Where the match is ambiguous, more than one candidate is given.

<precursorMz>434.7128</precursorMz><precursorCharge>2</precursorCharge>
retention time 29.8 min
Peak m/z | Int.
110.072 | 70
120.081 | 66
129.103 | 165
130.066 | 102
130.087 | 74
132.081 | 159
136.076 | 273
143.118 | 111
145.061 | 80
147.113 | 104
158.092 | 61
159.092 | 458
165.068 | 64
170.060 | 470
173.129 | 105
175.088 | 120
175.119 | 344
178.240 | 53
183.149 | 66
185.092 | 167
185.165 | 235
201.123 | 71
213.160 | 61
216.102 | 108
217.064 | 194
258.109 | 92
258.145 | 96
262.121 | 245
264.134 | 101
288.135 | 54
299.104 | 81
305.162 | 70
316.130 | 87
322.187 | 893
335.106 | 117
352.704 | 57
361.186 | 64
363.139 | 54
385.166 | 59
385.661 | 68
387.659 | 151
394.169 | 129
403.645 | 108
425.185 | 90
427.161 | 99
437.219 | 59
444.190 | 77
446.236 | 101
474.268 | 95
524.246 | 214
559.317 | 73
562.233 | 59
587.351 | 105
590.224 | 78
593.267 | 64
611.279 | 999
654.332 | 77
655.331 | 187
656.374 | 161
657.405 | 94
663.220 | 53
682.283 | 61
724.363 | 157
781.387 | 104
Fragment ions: 120.081: imm F, 145.061: b_2+, 158.092: y_1-NH3+, 175.119: y_1+, 258.145: b_3+, 305.162: y_2-NH3+, 322.187: y_2+, 437.219: y_3+, 524.246: y_4+, 593.267: y_5-H2O+, 611.279: y_5+, 724.363: y_6+, 781.387: y_7+
Call: SGLSSDFR - about even, 50%; SGISSDFR - about even, 50%
The sequence fits with Ile and with Leu.

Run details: The sample under study is from Moorella thermoacetica ATCC 39073. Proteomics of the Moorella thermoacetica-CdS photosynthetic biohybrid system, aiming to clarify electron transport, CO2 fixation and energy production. The digest was prepared with trypsin. For these measurements the instrument was Orbitrap Fusion Lumos and fragmentation was done by HCD.